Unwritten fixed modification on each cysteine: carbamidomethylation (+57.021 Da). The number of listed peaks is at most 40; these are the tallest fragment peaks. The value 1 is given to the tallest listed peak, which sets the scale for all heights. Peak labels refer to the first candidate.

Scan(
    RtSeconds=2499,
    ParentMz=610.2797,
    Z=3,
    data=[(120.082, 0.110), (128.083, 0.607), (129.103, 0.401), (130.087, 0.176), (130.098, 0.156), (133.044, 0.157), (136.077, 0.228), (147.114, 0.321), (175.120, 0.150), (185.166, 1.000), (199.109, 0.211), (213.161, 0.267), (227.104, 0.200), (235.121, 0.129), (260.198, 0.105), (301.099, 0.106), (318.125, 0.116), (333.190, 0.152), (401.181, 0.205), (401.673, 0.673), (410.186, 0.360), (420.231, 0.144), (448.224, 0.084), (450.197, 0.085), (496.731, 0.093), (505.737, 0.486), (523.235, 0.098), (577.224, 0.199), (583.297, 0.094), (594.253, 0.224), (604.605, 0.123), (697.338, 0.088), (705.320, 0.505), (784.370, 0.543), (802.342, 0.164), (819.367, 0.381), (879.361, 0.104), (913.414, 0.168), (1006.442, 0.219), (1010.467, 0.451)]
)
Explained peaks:
- y1-H2O, 129.103
- y1-NH3, 130.087
- a1, 133.044
- Imm-Y, 136.077
- y1, 147.114
- internal-PE-CO, 199.109
- internal-PE, 227.104
- y2, 260.198
- b6-H2O++, 401.181
- b6-NH3++, 401.673
- b6++, 410.186
- y3, 420.231
- b7-NH3++, 450.197
- y8-H2O++, 496.731
- y8++, 505.737
- b8++, 523.235
- y4, 583.297
- p-NH3+++, 604.605
- y5, 697.338
- y6, 784.370
- b6-NH3, 802.342
- b6, 819.367
- y7, 913.414
- y8, 1010.467
Sequences that fit:
1. CRVCKN(deam)PESNYCLK	0.99
Molecular formula: C74H121N23O25S3 | Precursor error: +5.8 ppm | Explained intensity: 59% | Protein: All-trans-retinol dehydrogenase [NAD(+)] ADH1B (ADH1B, P00325) | Measured neutral mass: 1827.817 Da | Residues the ladder does not order: C1-N6

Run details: The sample originates from Homo sapiens. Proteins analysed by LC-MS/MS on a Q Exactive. The sample: method: Q Exactive, LC-MS/MS. Protein digestion was performed with trypsin. Frag. method: HCD.